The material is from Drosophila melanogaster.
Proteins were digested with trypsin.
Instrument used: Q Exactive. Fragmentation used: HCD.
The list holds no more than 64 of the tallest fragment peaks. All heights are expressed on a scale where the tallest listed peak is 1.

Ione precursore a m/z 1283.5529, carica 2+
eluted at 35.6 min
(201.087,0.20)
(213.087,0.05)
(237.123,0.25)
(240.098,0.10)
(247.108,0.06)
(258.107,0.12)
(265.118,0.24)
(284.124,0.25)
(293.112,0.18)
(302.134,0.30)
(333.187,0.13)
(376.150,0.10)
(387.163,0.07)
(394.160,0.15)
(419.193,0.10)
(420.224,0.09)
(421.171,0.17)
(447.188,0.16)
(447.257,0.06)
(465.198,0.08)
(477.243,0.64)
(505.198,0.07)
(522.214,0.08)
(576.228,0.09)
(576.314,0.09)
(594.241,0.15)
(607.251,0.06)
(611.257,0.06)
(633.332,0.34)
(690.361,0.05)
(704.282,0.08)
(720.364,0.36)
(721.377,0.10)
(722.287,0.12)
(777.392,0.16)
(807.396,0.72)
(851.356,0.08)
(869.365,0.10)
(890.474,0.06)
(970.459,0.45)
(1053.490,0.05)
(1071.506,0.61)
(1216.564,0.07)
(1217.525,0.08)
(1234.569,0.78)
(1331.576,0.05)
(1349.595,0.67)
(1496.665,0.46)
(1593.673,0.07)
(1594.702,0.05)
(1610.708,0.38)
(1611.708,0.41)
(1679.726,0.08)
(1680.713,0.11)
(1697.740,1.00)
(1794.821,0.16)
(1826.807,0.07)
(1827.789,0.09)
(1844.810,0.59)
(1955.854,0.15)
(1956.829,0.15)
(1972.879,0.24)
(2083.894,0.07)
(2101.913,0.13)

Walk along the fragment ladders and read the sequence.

The neutral mass is 2565.091 Da for the 2+ precursor at m/z 1283.5529.

The y ladder begins at 19.018 (water plus a proton) and is read from the C-terminus:
y 333.187: +314.169 = perhaps K + W (order unknown)
y 420.224: +87.037 = S
y 477.243: +57.019 = G
y 576.314: +99.071 = V
y 633.332: +57.018 = G
y 720.364: +87.032 = S
y 807.396: +87.032 = S
y 970.459: +163.063 = Y
y 1071.506: +101.047 = T
y 1234.569: +163.063 = Y
y 1349.595: +115.026 = D
y 1496.665: +147.070 = F
y 1610.708: +114.043 = N
y 1697.740: +87.032 = S
y 1844.810: +147.070 = F
y 1972.879: +128.069 = Q
y 2101.913: +129.034 = E
From the last y ion to the intact peptide (MH+): 464.19 = a gap of unknown composition

We read the b series from the N-terminus, starting from a proton (1.007):
b2 201.087: +200.080 = perhaps A + E, or C + P (order unknown)
b3 302.134: +101.047 = T
b4 465.198: +163.064 = Y
b5 594.241: +129.043 = E
b7 869.365: +275.124 = perhaps F + Q, or K + M(+15.99) (order unknown)

Partial sequence: {200.080}TYEQFSNFDYTYSSGVGS{314.169}.

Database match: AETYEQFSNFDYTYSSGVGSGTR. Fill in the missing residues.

200.080: AE, 200.080 by calculation
314.169: GTR, 314.170 by calculation
Whole peptide: calculated 2565.093 Da, measured 2565.091.

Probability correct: 99%
Assigned peaks:
333.19	y3+ +GTR
420.22	y4+ +S
477.24	y5+ +G
576.31	y6+ +V
633.33	y7+ +G
720.36	y8+ +S
807.40	y9+ +S
970.46	y10+ +Y
1071.51	y11+ +T
1234.57	y12+ +Y
1349.60	y13+ +D
1496.67	y14+ +F
1610.71	y15+ +N
1697.74	y16+ +S
1844.81	y17+ +F
1972.88	y18+ +Q
2101.91	y19+ +E
201.09	b2+ +AE
302.13	b3+ +T
465.20	b4+ +Y
594.24	b5+ +E
869.37	b7+ +QF
1053.49	y11-H2O+
1216.56	y12-H2O+
1331.58	y13-H2O+
1593.67	y15-NH3+
1679.73	y16-H2O+
1680.71	y16-NH3+
1826.81	y17-H2O+
1827.79	y17-NH3+
1955.85	y18-NH3+
2083.89	y19-H2O+
284.12	b3-H2O+
447.19	b4-H2O+
576.23	b5-H2O+
704.28	b6-H2O+
851.36	b7-H2O+
237.12	internal TY-CO
240.10	internal EQ-H2O
247.11	internal TY-H2O
258.11	internal EQ
265.12	internal TY
293.11	internal YE
376.15	internal ETY-H2O
394.16	internal ETY
421.17	internal YEQ
1611.71	y15+ 13C